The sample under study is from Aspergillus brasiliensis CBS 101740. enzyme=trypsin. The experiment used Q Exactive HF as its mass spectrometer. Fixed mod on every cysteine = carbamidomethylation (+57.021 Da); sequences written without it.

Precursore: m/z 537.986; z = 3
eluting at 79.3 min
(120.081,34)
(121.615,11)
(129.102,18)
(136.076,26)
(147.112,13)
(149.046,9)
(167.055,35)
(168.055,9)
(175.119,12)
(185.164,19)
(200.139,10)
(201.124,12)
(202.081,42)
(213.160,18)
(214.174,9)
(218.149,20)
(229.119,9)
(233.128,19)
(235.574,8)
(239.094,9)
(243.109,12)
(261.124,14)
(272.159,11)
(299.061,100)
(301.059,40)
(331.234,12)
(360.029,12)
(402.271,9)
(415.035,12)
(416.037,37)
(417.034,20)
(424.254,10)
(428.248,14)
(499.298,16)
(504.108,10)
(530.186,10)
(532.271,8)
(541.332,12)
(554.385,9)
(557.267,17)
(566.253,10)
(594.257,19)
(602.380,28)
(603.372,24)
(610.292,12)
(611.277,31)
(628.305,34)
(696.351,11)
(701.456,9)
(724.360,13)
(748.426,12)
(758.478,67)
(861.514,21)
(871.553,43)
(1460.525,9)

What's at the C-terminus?
Lysine, i.e. K.

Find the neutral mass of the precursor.
M = (m/z − 1.00728) × 3 = 1610.936 Da.

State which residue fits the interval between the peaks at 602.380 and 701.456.
Gap: 99.076 | Match: valine (V) | Residue mass: 99.068

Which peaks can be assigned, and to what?
- y1 +K, 147.11
- y2 +A, 218.15
- y3 +I, 331.23
- y4 +A, 402.27
- y6 +SL, 602.38
- y7 +V, 701.46
- y8 +G, 758.48
- y9 +L, 871.55
- b2 +SN, 202.08
- b6, 557.27
- b7 +A, 628.31
- y1-H2O, 129.10
- y2-H2O, 200.14
- y2-NH3, 201.12
- b7-H2O, 610.29
- b7-NH3, 611.28
- b8-NH3, 724.36
- GAN internal, 243.11
- SLA internal, 272.16

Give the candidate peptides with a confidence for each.
SNLGANAILGVSLAIAK
Match confidence: confident, 99%

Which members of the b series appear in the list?
b2, b6 and b7.

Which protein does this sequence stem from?
Enolase (ASPBRDRAFT_129036, A0A1L9UGE4), residues 104 to 120.

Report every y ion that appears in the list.
y1, y2, y3, y4, y6, y7, y8 and y9.